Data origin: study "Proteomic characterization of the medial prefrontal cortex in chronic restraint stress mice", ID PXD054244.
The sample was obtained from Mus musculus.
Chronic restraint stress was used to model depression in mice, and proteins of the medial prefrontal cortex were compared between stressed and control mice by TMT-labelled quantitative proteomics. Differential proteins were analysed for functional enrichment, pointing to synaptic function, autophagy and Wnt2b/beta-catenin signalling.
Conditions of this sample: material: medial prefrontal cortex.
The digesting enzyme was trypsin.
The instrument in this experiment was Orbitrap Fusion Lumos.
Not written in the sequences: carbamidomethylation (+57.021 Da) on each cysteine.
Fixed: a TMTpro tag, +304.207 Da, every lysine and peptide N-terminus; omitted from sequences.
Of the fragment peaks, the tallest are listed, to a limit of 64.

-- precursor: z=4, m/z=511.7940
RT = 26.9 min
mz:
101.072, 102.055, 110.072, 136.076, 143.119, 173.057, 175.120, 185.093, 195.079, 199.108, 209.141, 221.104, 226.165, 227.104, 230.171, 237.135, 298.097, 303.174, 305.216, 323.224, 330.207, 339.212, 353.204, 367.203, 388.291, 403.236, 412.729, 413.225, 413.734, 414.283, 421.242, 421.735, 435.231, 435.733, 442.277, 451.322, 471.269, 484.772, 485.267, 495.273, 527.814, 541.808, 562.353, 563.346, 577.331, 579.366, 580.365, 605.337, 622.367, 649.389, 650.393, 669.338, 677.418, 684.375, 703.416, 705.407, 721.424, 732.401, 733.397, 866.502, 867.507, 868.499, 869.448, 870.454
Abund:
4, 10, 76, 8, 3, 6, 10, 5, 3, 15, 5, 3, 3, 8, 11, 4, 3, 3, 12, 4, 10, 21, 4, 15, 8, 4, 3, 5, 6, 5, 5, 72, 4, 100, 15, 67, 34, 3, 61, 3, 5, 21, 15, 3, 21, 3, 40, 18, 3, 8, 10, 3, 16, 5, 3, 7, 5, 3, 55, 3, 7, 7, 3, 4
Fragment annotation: 101.07 -> immonium Q; 102.06 -> immonium E; 110.07 -> immonium H; 136.08 -> immonium Y; 199.11 -> int(PE-CO); 209.14 -> int(HV-CO); 226.17 -> y1++; 227.10 -> int(PE); 237.14 -> int(HV); 303.17 -> b2++; 305.22 -> cleaved tag; 330.21 -> y3-H2O++; 339.21 -> y3++; 367.20 -> b3++; 414.28 -> a1; 435.73 -> b4++; 442.28 -> b1; 451.32 -> y1; 485.27 -> b5++; 541.81 -> b6++; 562.35 -> y2-H2O; 577.33 -> b7++; 580.37 -> y2; 605.34 -> b2; 677.42 -> y3; 684.38 -> b9++; 705.41 -> a3; 733.40 -> b3; 870.45 -> b4
Peptide call: HYQHVLAVDPEK
Assignment confidence: 99%
Formula: C81[13C]14H148N20[15N]4O25
Precursor error: +3.4 ppm
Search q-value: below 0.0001
Stretches of unproven order: V8-D9